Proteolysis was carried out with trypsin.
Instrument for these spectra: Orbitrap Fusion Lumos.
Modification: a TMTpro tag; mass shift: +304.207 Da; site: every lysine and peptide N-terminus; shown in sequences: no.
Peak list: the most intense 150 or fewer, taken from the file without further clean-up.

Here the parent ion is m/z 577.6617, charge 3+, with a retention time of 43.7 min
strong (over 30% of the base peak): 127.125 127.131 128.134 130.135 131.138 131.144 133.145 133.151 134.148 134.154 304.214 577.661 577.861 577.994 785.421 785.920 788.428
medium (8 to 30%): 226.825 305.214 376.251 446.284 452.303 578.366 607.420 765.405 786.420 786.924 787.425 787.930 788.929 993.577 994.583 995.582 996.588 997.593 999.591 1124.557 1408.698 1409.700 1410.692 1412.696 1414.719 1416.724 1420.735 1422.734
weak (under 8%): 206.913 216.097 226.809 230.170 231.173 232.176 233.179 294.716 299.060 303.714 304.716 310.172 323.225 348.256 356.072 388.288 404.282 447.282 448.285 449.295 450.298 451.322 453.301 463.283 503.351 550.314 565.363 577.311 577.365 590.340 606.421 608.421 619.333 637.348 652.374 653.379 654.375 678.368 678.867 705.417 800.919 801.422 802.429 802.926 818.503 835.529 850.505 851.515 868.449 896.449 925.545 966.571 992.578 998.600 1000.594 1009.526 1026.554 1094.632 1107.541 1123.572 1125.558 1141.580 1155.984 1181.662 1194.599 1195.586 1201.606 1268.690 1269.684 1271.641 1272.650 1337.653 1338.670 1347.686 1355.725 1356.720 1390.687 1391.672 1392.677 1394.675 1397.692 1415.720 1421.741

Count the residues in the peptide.
It has 10 residues.

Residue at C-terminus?
Arginine, R.

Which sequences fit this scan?
ASSSQMLDKR [very strong]

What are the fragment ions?
127.13 -> reporter ion; 127.13 -> reporter ion; 128.13 -> reporter ion; 130.14 -> reporter ion; 131.14 -> reporter ion; 131.14 -> reporter ion; 133.15 -> reporter ion; 133.15 -> reporter ion; 134.15 -> reporter ion; 134.15 -> reporter ion; 304.21 -> y2^2; 304.72 -> y2^2 13C; 305.21 -> intact tag; 348.26 -> a1; 376.25 -> b1; 463.28 -> b2; 550.31 -> b3; 577.66 -> precursor^3; 577.99 -> precursor^3 13C; 607.42 -> y2; 608.42 -> y2 13C; 619.33 -> b4-H2O; 637.35 -> b4; 678.37 -> y9^2; 678.87 -> y9^2 13C; 705.42 -> y3-NH3; 765.41 -> b5; 818.50 -> y4-NH3; 835.53 -> y4; 868.45 -> a6; 896.45 -> b6; 966.57 -> y5; 1009.53 -> b7; 1094.63 -> y6; 1124.56 -> b8; 1125.56 -> b8 13C; 1181.66 -> y7; 1268.69 -> y8; 1269.68 -> y8 13C; 1355.73 -> y9; 1356.72 -> y9 13C